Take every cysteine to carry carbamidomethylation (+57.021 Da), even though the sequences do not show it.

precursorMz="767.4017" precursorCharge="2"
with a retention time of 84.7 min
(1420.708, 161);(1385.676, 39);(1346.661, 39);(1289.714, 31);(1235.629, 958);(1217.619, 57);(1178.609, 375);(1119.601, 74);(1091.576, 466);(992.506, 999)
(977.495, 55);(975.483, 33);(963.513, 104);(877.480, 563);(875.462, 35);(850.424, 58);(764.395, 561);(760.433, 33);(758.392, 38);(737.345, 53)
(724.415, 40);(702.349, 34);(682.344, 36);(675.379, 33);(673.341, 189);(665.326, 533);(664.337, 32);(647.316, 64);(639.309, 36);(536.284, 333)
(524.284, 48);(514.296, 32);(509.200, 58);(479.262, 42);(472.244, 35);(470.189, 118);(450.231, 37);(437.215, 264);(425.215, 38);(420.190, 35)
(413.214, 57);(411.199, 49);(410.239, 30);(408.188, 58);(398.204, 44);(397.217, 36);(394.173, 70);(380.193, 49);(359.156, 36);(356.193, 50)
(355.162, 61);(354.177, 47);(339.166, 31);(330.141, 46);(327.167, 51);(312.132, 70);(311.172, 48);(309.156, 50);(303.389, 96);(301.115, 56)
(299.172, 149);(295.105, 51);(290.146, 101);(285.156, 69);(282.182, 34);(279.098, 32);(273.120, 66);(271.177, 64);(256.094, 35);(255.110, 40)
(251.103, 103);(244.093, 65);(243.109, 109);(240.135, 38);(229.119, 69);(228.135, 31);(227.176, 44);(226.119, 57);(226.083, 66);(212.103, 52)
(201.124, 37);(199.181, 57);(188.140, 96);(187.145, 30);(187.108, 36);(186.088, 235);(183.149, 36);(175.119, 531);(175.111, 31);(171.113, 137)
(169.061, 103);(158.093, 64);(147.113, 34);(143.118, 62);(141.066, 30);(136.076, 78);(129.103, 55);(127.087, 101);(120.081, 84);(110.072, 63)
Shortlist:
#1 IGQGSVDLVEVFDR, probability 0.99
Modifications: none
Formula: C67H108N18O23
Explained intensity: 71%
Bonds covered: 13 of 13
Protein: S-adenosylmethionine synthase (mat, P0CW62)
Location: 140-153
Precursor neutral mass: 1532.789 Da
Marked peaks: y1 at 175.119; y2 at 290.146; y3 at 437.215; y4 at 536.284; y5 at 665.326; y6 at 764.395; y7 at 877.480; y8 at 992.506; y9 at 1091.576; y10 at 1178.609; y11 at 1235.629; y12(2+) at 682.344; y13 at 1420.708; b2 at 171.113; b3 at 299.172; b4 at 356.193; y1-NH3 at 158.093; y2-NH3 at 273.120; y3-NH3 at 420.190; y5-H2O at 647.316; y8-NH3 at 975.483; y11-H2O at 1217.619; y12-NH3 at 1346.661; y12-H2O(2+) at 673.341; y13-NH3(2+) at 702.349; b4-NH3 at 339.166; b5-H2O at 425.215; b6-H2O at 524.284; b7-H2O at 639.309; a2 at 143.118; a3 at 271.177; precursor-H2O(2+) at 758.392; int(GQ) at 186.088; int(SV) at 187.108; int(DL-CO) at 201.124; int(DL) at 229.119; int(GQG) at 243.109; int(GQGS) at 330.141; int(GSVD) at 359.156; imm. F at 120.081

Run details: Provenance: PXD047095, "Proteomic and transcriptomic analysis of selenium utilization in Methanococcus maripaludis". Sample from Methanococcus maripaludis. The sample: strain: JJ (DSM 2067); genome: CP026606; material: cells; medium: McSe medium. Proteolytic enzyme: trypsin. Setup: Q Exactive, HCD.